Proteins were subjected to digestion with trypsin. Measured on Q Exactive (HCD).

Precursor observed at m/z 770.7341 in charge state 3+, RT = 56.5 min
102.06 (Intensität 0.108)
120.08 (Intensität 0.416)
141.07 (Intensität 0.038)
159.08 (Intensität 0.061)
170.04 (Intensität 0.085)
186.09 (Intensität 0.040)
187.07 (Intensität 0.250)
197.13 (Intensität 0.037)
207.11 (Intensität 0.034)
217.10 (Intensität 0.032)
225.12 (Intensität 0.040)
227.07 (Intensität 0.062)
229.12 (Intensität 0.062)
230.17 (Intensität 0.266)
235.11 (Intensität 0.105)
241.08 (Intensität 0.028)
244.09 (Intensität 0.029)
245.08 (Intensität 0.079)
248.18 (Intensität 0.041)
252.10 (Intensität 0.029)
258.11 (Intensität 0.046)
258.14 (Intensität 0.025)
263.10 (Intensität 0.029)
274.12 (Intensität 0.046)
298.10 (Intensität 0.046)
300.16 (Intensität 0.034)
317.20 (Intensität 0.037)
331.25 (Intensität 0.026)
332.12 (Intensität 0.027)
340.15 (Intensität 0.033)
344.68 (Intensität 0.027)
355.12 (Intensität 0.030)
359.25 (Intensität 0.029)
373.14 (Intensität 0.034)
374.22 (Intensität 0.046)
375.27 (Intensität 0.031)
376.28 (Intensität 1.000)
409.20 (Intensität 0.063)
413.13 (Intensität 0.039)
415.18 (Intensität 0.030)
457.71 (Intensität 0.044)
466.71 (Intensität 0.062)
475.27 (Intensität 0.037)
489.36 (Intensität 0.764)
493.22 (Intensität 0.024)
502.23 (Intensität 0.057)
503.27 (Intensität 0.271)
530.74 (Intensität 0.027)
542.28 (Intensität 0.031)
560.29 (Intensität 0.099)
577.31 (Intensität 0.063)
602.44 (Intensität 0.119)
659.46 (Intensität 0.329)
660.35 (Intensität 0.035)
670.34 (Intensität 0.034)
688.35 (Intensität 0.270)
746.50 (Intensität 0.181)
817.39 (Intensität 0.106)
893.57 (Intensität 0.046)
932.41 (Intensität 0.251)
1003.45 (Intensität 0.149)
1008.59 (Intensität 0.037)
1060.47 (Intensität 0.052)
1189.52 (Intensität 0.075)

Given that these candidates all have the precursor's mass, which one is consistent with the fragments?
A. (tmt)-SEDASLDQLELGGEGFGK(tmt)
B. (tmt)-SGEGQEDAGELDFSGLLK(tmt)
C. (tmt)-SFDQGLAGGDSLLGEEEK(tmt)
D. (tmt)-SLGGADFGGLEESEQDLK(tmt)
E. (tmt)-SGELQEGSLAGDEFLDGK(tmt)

Answer: B

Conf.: 99%
Fragment ions: 102.06 [imm E], 120.08 [imm F], 159.08 [GE-CO internal], 186.09 [GQ internal], 187.07 [GE internal], 207.11 [FS-CO internal], 217.10 [FS-H2O internal], 227.07 [ED-H2O internal], 229.12 [LD internal], 230.17 [intact tag], 235.11 [FS internal], 244.09 [GEG internal], 245.08 [ED internal], 258.11 [QE internal], 258.14 [SGL internal], 263.10 [DF internal], 300.16 [GEL internal], 317.20 [b(1)], 355.12 [QED-H2O internal], 359.25 [y(1)-NH3], 373.14 [QED internal], 374.22 [b(2)], 376.28 [y(1)], 415.18 [GELD internal], 475.27 [a(3)], 489.36 [y(2)], 503.27 [b(3)], 542.28 [b(4)-H2O], 560.29 [b(4)], 602.44 [y(3)], 659.46 [y(4)], 660.35 [a(5)], 670.34 [b(5)-H2O], 688.35 [b(5)], 746.50 [y(5)], 817.39 [b(6)], 893.57 [y(6)], 932.41 [b(7)], 1003.45 [b(8)], 1008.59 [y(7)], 1060.47 [b(9)], 1189.52 [b(10)]